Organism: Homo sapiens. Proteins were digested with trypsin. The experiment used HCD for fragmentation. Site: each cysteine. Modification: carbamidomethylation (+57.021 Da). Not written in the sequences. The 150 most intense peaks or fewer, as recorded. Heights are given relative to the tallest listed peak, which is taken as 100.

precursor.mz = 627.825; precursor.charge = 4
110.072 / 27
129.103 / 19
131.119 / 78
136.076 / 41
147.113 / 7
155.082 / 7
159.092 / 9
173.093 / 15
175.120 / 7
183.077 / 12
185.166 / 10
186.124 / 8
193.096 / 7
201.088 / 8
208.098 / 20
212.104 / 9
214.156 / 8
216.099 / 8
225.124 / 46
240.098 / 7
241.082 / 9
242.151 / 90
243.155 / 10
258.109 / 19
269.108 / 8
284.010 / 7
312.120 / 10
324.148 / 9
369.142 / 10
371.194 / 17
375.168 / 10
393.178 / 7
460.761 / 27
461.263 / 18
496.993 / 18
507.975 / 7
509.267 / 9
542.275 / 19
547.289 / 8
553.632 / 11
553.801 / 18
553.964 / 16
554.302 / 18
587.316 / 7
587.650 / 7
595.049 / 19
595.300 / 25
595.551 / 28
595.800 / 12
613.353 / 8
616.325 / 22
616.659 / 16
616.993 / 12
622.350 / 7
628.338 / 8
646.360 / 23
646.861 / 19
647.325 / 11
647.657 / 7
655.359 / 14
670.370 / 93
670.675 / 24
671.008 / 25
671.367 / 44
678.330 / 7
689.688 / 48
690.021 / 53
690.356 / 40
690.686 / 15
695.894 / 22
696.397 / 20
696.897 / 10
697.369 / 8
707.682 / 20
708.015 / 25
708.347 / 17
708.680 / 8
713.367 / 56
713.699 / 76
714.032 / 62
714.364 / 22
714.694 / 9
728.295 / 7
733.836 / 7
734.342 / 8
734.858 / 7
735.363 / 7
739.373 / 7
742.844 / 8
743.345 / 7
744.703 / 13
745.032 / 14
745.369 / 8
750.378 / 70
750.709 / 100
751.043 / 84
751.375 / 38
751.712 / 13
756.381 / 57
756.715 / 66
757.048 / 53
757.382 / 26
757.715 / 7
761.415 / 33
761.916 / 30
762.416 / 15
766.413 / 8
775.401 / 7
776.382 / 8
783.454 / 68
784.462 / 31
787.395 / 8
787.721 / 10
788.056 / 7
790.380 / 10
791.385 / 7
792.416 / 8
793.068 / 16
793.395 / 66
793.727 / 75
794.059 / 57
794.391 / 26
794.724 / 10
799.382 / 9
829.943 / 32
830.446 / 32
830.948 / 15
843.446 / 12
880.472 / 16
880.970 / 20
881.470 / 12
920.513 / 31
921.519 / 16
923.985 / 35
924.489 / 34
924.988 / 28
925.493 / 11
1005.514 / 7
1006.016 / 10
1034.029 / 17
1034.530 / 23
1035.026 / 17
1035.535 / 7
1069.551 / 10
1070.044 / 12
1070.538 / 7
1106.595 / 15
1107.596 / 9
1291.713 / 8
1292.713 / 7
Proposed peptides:
1) LQEAGYSTHMVGKWHLGFYRK, very high, 99%
Theoretical neutral mass: 2507.2532 Da
Share of listed intensity explained: 61%
Bonds covered: 16 of 20
Organism: Homo sapiens
Observed mass: 2507.271 Da
Order taken from the database: L1-Q2, G12-K13, F18-R20
Fragment matches:
| m/z | ion |
|---|---|
| 110.072 | imm. H |
| 129.103 | y1-H2O |
| 136.076 | imm. Y |
| 147.113 | y1 |
| 159.092 | imm. W |
| 173.093 | internal EA-CO |
| 183.077 | internal EA-H2O |
| 186.124 | internal GK |
| 201.088 | internal EA |
| 214.156 | a2 |
| 225.124 | b2-NH3 |
| 240.098 | internal QE-H2O |
| 242.151 | b2 |
| 243.155 | b2 iso1 |
| 258.109 | internal QE |
| 269.108 | internal HM |
| 324.148 | internal WH |
| 371.194 | b3 |
| 460.761 | y7 2+ |
| 461.263 | y7 2+ iso1 |
| 509.267 | internal GKWH |
| 553.632 | y13 3+ |
| 553.801 | y8 2+ |
| 553.964 | y13 3+ iso1 |
| 554.302 | y13 3+ iso2 |
| 587.316 | y14 3+ |
| 587.650 | y14 3+ iso1 |
| 613.353 | y4 |
| 616.325 | y15 3+ |
| 616.659 | y15 3+ iso1 |
| 616.993 | y15 3+ iso2 |
| 646.360 | y10 2+ |
| 646.861 | y10 2+ iso1 |
| 670.370 | y5 |
| 670.675 | y16 3+ |
| 671.008 | y16 3+ iso1 |
| 689.688 | y17 3+ |
| 690.021 | y17 3+ iso1 |
| 690.356 | y17 3+ iso2 |
| 690.686 | y17 3+ iso3 |
| 695.894 | y11 2+ |
| 696.397 | y11 2+ iso1 |
| 696.897 | y11 2+ iso2 |
| 713.367 | y18 3+ |
| 713.699 | y18 3+ iso1 |
| 714.032 | y18 3+ iso2 |
| 714.364 | y18 3+ iso3 |
| 756.381 | y19 3+ |
| 756.715 | y19 3+ iso1 |
| 757.048 | y19 3+ iso2 |
| 757.382 | y19 3+ iso3 |
| 761.415 | y12 2+ |
| 761.916 | y12 2+ iso1 |
| 762.416 | y12 2+ iso2 |
| 783.454 | y6 |
| 784.462 | y6 iso1 |
| 829.943 | y13 2+ |
| 830.446 | y13 2+ iso1 |
| 830.948 | y13 2+ iso2 |
| 880.472 | y14 2+ |
| 880.970 | y14 2+ iso1 |
| 881.470 | y14 2+ iso2 |
| 920.513 | y7 |
| 921.519 | y7 iso1 |
| 923.985 | y15 2+ |
| 924.489 | y15 2+ iso1 |
| 924.988 | y15 2+ iso2 |
| 925.493 | y15 2+ iso3 |
| 1005.514 | y16 2+ |
| 1006.016 | y16 2+ iso1 |
| 1034.029 | y17 2+ |
| 1034.530 | y17 2+ iso1 |
| 1035.026 | y17 2+ iso2 |
| 1035.535 | y17 2+ iso3 |
| 1069.551 | y18 2+ |
| 1070.044 | y18 2+ iso1 |
| 1070.538 | y18 2+ iso2 |
| 1106.595 | y8 |
| 1107.596 | y8 iso1 |
| 1291.713 | y10 |
| 1292.713 | y10 iso1 |